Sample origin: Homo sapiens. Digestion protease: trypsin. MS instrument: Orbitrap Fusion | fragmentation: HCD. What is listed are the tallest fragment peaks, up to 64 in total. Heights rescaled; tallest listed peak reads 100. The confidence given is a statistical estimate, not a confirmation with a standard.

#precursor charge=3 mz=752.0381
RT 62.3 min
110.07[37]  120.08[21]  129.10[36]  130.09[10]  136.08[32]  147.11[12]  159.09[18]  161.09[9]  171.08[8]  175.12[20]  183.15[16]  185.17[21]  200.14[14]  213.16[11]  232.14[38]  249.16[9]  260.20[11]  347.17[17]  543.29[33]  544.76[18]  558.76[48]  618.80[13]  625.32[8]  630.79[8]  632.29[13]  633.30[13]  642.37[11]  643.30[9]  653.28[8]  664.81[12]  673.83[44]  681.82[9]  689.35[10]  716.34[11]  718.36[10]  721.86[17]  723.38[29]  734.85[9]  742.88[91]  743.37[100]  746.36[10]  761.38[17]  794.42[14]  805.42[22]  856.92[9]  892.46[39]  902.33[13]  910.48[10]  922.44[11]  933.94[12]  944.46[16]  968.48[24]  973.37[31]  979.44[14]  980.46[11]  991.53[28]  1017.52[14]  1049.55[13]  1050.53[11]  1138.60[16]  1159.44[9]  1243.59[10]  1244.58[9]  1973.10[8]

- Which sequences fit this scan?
  TSAKEEDAFHFVSYVPVN(deam)GR, 99%

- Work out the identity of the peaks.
  558.76: b10^2; 892.46: y8; 232.14: y2; 110.07: immonium H; 543.29: y5; 136.08: immonium Y; 991.53: y9; 805.42: y7; 120.08: immonium F; 175.12: y1; 347.17: y3; 1138.60: y10; 979.44: b9; 632.29: b11^2; 933.94: y16^2; 642.37: y6; 716.34: b13-H2O^2; 746.36: precursor-NH3^3; 681.82: b12^2; 161.09: a2; 171.08: b2-H2O

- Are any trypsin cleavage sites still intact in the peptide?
  Uncut after K4; total 1.

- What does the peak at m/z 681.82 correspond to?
  m/z 681.82 represents b12^2, namely the first 12 residues (TSAKEEDAFHFV), charge 2+.

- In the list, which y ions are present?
  y1, y2, y3, y5, y6, y7, y8, y9, y10 and y16.

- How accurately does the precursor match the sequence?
  From the calculated m/z, 752.0307, an error of +9.9 ppm follows.